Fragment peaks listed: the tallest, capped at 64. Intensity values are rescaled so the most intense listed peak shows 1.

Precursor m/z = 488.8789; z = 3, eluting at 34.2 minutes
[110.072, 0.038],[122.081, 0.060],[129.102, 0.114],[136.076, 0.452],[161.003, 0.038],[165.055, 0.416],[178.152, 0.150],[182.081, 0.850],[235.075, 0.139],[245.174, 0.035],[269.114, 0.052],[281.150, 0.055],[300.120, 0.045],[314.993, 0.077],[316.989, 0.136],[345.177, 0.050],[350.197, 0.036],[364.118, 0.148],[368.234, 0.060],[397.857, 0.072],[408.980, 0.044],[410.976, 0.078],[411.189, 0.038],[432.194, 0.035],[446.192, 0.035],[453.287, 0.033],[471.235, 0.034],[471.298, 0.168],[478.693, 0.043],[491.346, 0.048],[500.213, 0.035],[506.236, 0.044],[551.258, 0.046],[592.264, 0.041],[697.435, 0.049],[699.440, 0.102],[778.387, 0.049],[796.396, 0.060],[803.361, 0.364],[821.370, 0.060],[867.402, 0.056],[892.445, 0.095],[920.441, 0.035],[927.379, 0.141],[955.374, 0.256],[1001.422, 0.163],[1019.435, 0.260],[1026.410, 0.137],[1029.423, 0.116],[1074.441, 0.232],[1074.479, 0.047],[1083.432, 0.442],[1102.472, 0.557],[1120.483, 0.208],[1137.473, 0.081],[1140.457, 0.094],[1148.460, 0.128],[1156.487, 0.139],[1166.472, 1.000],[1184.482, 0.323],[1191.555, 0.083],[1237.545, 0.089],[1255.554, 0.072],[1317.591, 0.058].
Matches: {"M[+15.9949]SEPHYGHAGTVY": "very high, 99%"}
Modifications: oxidation on M1 | Elemental formula: C64H89N17O21S | Calculated mass: 1463.6140 Da | Intensity explained: 52% | Backbone bonds with an ion: 9 of 12 | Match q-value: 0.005
Identified fragments: 110.07 (immonium H), 136.08 (immonium Y), 182.08 (y1), 235.08 (b2), 281.15 (y2), 300.12 (b3-CH4SO), 364.12 (b3), 551.26 (y10²⁺), 592.26 (PHYGH internal), 867.40 (y8), 927.38 (a8), 955.37 (b8), 1019.44 (b10-CH4SO), 1026.41 (b9), 1083.43 (b10), 1120.48 (b11-CH4SO), 1156.49 (a11), 1166.47 (b11-H2O), 1184.48 (b11), 1317.59 (y12)

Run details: Species sampled: Homo sapiens. Sample details: strain: HCT116; material: colon cancer cells. Protease digestion: not performed. Note that the instrument was Orbitrap Fusion Lumos.